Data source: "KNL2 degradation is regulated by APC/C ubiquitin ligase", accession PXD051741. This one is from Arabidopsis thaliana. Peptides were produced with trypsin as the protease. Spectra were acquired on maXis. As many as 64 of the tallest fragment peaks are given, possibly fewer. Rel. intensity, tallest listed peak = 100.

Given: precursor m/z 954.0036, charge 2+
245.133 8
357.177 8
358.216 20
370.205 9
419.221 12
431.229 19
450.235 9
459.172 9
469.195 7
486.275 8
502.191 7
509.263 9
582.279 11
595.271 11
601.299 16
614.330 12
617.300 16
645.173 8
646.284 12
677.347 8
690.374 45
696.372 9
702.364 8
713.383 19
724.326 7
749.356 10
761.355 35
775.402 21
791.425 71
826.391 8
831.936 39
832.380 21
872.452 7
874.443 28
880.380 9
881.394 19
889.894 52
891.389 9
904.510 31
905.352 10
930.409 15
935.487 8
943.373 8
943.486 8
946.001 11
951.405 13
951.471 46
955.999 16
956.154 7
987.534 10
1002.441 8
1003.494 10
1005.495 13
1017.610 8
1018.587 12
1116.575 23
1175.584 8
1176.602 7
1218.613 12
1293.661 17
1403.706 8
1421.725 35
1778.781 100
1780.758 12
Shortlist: {"MILQQM(+15.99)ELITSTDVIR": 0.99}
Monoisotopic mass: 1905.9904 Da
Mass error: +1.2 ppm
Matched intensity: 36%
Bonds covered: 9 of 15
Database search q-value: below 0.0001
Residues whose order the peaks leave open: M1-I2, S11-R16
Fragment annotation: 690.374 (y6); 791.425 (y7); 904.510 (y8); 1017.610 (y9); 1293.661 (y11); 1421.725 (y12); 775.402 (y13++); 831.936 (y14++); 245.133 (b2); 358.216 (b3); 486.275 (b4); 614.330 (b5); 761.355 (b6); 1003.494 (b8); 1116.575 (b9); 1403.706 (y12-H2O); 702.364 (y12-H2O++)